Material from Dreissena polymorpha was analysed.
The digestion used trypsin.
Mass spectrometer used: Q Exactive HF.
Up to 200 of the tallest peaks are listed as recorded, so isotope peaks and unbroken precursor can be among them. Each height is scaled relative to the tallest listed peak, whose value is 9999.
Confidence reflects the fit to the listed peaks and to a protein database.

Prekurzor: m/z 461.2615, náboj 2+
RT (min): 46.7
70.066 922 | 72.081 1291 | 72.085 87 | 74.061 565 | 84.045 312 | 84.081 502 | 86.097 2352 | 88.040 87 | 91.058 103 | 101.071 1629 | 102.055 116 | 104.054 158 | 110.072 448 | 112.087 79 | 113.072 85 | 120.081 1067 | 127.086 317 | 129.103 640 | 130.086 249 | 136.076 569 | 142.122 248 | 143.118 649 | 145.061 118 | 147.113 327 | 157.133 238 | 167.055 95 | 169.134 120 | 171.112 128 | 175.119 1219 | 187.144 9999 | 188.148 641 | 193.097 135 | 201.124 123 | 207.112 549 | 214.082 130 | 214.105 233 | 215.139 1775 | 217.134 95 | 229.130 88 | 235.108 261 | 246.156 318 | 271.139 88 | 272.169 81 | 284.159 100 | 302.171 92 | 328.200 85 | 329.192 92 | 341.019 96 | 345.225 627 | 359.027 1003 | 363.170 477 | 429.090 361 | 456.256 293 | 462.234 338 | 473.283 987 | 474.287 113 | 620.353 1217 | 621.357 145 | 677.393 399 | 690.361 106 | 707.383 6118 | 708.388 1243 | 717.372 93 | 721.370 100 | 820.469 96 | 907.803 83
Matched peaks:
175.119  y1 +R
246.156  y2 +A
345.225  y3 +V
473.283  y4 +Q
620.353  y5 +F
707.383  y6 +S
820.469  y7 +L
215.139  b2 +TL
302.171  b3 +S
229.130  y2-NH3
328.200  y3-NH3
456.256  y4-NH3
690.361  y6-NH3
284.159  b3-H2O
74.061  a1
187.144  a2
143.118  internal VA-CO
171.112  internal VA
201.124  internal LS
207.112  internal SF-CO
235.108  internal SF
462.234  internal SFQV
72.081  V immonium
84.045  Q-NH3 immonium
86.097  L/I immonium
101.071  Q immonium
112.087  R-NH3 immonium
120.081  F immonium
188.148  a2 isotope
474.287  y4 isotope
621.357  y5 isotope
708.388  y6 isotope
Hits: {"TLSFQVAR": "99%"}
Calculated monoisotopic mass: 920.5080 Da | Precursor mass error: +0.5 ppm | Intensity explained: 80% | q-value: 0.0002 | Protein match: Phenylalanyl tRNA synthetase beta chain core domain-containing protein (DPMN_130578, A0A9D4H7U7) | Organism: Dreissena polymorpha